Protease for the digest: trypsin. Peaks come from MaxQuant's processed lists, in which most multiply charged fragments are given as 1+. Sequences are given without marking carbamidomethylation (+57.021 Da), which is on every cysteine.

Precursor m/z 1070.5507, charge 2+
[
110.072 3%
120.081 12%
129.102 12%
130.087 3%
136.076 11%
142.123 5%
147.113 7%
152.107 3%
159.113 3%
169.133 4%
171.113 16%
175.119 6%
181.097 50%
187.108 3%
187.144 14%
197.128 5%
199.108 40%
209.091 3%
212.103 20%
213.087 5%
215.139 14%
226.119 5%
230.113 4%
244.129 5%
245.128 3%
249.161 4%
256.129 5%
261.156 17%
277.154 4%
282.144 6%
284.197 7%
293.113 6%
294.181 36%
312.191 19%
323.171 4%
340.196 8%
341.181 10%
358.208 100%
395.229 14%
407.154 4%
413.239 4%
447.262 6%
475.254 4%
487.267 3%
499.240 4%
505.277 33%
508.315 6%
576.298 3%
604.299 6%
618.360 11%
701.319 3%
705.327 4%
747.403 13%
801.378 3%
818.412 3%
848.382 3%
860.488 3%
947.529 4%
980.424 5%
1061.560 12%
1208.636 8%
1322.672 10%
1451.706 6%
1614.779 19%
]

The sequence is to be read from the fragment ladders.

Since the precursor at m/z 1070.5507 has charge 2+, its neutral mass is 2139.087 Da.

y series, read from the C-terminus, starting from water plus a proton (19.018):
y1 147.113: +128.095 = K
y2 261.156: +114.043 = N
y3 358.208: +97.052 = P
y4 505.277: +147.069 = F
y5 618.360: +113.083 = L/I
y6 747.403: +129.043 = E
y7 860.488: +113.085 = L/I
y9 1061.560: +201.072 = a gap that fits N + S (order open)
y10 1208.636: +147.076 = F
y11 1322.672: +114.036 = N
y12 1451.706: +129.034 = E
y13 1614.779: +163.073 = Y
Delta mass, final y ion to intact peptide (MH+): 525.32 = a gap, not read here

Stepping through the b ions from the N-terminus, beginning from a proton (1.007):
b2 215.139: +214.132 = a gap that fits L/I + T (order open)
b3 312.191: +97.052 = P
b4 413.239: +101.048 = T

Across the two ladders, b 413.239 to the complement of y 1614.779: 113.08 = L/I

Reading, N- to C-terminus: {214.132}PTLYENF{201.072}LELFPNK (unresolved stretches are given as masses). Leu and Ile weigh the same, so both are written L.

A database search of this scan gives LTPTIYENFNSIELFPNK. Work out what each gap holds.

The gap of 214.132 is LT, calculated 214.132.
The gap of 201.072 is NS, calculated 201.075.
The whole peptide comes to 2139.089 Da, against 2139.087 measured.

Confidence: 99%
Annotation:
120.081	imm F
129.102	y1-H2O
130.087	y1-NH3
136.076	imm Y
147.113	y1
171.113	int. TP-CO
181.097	int. TP-H2O
187.144	a2
197.128	b2-H2O
199.108	int. TP
212.103	int. PN
215.139	b2
244.129	y2-NH3
245.128	int. FP
249.161	int. IY-CO
261.156	y2
277.154	int. IY
284.197	a3
293.113	int. YE
294.181	b3-H2O
312.191	b3
340.196	y3-H2O
341.181	y3-NH3
358.208	y3
395.229	b4-H2O
407.154	int. YEN
413.239	b4
475.254	int. PTIY
487.267	y4-H2O
505.277	y4
508.315	b5-H2O
604.299	int. PTIYE
618.360	y5
747.403	y6
860.488	y7
1061.560	y9
1208.636	y10
1322.672	y11
1451.706	y12
1614.779	y13